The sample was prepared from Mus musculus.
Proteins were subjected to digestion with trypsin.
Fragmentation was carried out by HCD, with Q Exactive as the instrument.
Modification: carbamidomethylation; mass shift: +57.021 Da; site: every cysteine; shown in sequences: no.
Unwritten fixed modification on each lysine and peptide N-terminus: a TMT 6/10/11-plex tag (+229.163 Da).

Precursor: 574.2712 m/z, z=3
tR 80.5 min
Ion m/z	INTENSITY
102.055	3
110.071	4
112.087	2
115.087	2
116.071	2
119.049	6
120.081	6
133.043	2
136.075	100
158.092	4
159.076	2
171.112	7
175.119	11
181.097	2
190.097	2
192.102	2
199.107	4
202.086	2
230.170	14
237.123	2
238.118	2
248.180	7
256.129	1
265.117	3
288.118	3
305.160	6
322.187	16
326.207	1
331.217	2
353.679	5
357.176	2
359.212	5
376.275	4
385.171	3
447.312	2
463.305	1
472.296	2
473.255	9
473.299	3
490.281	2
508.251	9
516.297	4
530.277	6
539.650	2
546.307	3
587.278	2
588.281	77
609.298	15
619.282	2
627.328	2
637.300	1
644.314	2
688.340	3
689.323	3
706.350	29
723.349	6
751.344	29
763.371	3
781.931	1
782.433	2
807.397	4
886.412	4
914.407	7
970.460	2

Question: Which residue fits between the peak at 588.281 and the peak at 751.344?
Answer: The two peaks differ by 163.063; this matches tyrosine (Y), residue mass 163.063.

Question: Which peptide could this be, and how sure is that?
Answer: ENDYYTPTGEFR (0.99)

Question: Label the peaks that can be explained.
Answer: y1 175.119, y2 322.187, y4 508.251, y5 609.298, y6 706.350, y6 2+ 353.679, y7 807.397, y8 970.460, b1 359.212, b2 473.255, b3 588.281, b4 751.344, b5 914.407, y1-NH3 158.092, y2-NH3 305.160, y6-H2O 688.340, y6-NH3 689.323, a1 331.217, a4 723.349, a5 886.412, internal TG 159.076, internal TP-CO 171.112, internal TP-H2O 181.097, internal TP 199.107, internal YT-CO 237.123, internal PTG-H2O 238.118, internal PTG 256.129, internal YT 265.117, internal TGE 288.118, internal TPTG 357.176, internal PTGE 385.171, E immonium 102.055, R-NH3 immonium 112.087, F immonium 120.081, Y immonium 136.075, intact tag 230.170